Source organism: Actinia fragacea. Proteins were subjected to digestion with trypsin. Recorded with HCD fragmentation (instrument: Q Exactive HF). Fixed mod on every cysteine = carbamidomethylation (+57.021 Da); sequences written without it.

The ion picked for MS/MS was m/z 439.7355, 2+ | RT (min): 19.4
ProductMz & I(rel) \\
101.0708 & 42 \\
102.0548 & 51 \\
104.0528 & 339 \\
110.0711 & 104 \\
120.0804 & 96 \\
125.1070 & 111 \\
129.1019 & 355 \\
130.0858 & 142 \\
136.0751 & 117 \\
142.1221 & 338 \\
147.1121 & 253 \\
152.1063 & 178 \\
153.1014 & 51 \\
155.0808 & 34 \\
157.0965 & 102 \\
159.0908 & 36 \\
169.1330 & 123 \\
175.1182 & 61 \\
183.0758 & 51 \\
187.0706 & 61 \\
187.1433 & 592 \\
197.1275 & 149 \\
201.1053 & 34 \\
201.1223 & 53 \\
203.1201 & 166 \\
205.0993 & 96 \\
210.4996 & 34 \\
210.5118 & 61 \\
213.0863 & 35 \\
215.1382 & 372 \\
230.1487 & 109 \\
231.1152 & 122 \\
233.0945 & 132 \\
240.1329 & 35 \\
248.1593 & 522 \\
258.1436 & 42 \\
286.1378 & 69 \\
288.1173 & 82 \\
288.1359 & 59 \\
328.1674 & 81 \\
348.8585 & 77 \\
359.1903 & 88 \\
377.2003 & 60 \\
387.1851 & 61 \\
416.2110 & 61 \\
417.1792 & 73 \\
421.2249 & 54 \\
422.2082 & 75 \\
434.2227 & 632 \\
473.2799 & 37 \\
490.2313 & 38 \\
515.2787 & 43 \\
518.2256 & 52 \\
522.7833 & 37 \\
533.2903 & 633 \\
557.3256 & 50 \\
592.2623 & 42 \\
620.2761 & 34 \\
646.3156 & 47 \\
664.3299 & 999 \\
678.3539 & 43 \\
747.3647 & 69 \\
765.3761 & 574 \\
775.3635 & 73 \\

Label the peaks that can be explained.
664.33 [y6+], 533.29 [y5+], 434.22 [y4+], 187.14 [a2+], 765.38 [y7+], 248.16 [y2+], 215.14 [b2+], 129.10 [y1-H2O+], 104.05 [M immonium], 147.11 [y1+], 203.12 [internal MV-CO], 197.13 [b2-H2O+], 130.09 [y1-NH3+], 233.09 [internal TM], 231.12 [internal MV], 230.15 [y2-H2O+], 157.10 [internal VG], 205.10 [internal TM-CO], 359.19 [y3-H2O+], 288.12 [internal GET], 328.17 [b3-H2O+], 417.18 [internal MVGE], 286.14 [internal VGE], 747.36 [y7-H2O+], 387.19 [internal VGET], 187.07 [internal GE], 416.21 [y4-H2O+], 377.20 [y3+], 288.14 [internal MVG], 102.05 [E immonium], 646.32 [y6-H2O+], 515.28 [y5-H2O+], 258.14 [y5-H2O++]

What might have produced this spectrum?
LTMVGETK, 99%

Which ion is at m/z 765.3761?
m/z 765.3761 is due to y7+, that is, the last 7 residues (TMVGETK), charge 1+.